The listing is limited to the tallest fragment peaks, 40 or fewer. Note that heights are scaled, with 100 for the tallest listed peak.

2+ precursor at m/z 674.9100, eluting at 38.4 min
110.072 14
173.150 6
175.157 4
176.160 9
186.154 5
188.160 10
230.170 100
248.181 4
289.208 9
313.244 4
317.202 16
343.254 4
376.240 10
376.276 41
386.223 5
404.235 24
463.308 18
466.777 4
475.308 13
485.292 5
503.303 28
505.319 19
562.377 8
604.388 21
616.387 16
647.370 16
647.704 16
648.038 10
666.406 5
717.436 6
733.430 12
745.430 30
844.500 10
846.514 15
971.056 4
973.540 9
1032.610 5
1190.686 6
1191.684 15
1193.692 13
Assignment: [+229.1629]-SSVLEVEK[+229.1629], 0.99
Monoisotopic mass: 1347.8015 Da | Error: +2.9 ppm | Share of listed intensity explained: 69% | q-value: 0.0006 | Protein: Protein phosphatase 1 regulatory subunit 12B (Ppp1r12b, Q8BG95) | Protein positions: 923-930 | Taxon: Mus musculus | Order taken from the database: none
Identified fragments:
230.170: whole tag
376.276: y1+
745.430: b5+
503.303: b3+
404.235: b2+
604.388: y3+
505.319: y2+
616.387: b4+
317.202: b1+
846.514: y5+
475.308: a3+
733.430: y4+
844.500: b6+
376.240: a2+
289.208: a1+
973.540: b7+
717.436: a5+
485.292: b3-H2O+
386.223: b2-H2O+
1032.610: y7+

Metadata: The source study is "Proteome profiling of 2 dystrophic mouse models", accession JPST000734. Biological source: Mus musculus. The sample: strain: C57BL/6 background; material: tibialis anterior muscle; health: mixed: healthy and Duchenne muscular dystrophy models; time: 16 weeks of age; multiplexed genotypes: wild type, mdx, mdx52 (3 mice each); fraction: IEF fraction 60. The proteins were cleaved with trypsin. Fragmentation: HCD; instrument: Q Exactive.